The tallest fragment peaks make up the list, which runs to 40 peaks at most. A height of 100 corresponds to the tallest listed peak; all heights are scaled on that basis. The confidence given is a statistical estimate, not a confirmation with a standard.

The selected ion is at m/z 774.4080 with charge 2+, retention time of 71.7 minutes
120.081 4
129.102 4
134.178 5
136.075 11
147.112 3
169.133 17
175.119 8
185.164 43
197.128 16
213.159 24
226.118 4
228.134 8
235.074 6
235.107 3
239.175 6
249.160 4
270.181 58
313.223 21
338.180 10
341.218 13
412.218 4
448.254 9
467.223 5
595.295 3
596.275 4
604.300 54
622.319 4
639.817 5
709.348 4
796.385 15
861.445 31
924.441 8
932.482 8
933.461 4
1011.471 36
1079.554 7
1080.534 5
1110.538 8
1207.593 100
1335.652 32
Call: LVGAPVSQSLEEYR, very high
Cleavages seen: 11 of 13
Source protein: MI domain-containing protein (AXG93_4343s1630, A0A176VVE9)
Stretches of unproven order: L1-V2, L10-E11
Peaks accounted for: 1207.593 (y10) | 270.181 (b3) | 604.300 (y10^2+) | 185.164 (a2) | 1011.471 (y8) | 1335.652 (y12) | 213.159 (b2) | 313.223 (a4) | 169.133 (int(PV-CO)) | 197.128 (int(PV)) | 796.385 (y6) | 341.218 (b4) | 136.075 (Imm-Y) | 338.180 (y2) | 924.441 (y7) | 228.134 (int(VGA)) | 175.119 (y1) | 1110.538 (y9) | 639.817 (y11^2+) | 467.223 (y3) | 709.348 (y5) | 226.118 (int(GAP)) | 412.218 (int(PVSQ)) | 595.295 (y10-H2O^2+)
Probable co-eluting peptide: YASM[Oxidation]FAPAASSPFGK [z=2] - 147.112 (y1) | 235.107 (b2) | 448.254 (y4) | 622.319 (y6) | 861.445 (y9) | 932.482 (y10) | 1079.554 (y11)

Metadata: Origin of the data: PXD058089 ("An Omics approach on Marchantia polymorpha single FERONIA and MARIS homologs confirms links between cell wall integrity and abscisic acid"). organism=Marchantia polymorpha. Sample details: run type: fraction series; material: thallus with rhizoids; pooled conditions: Tak-1, Tak-2, Mpfer-1, Mpmri-1; extract: strong cation exchange fractionation; fraction: SCX fraction 6. Digestion was done with trypsin. Spectra were recorded on Q Exactive Plus using HCD fragmentation.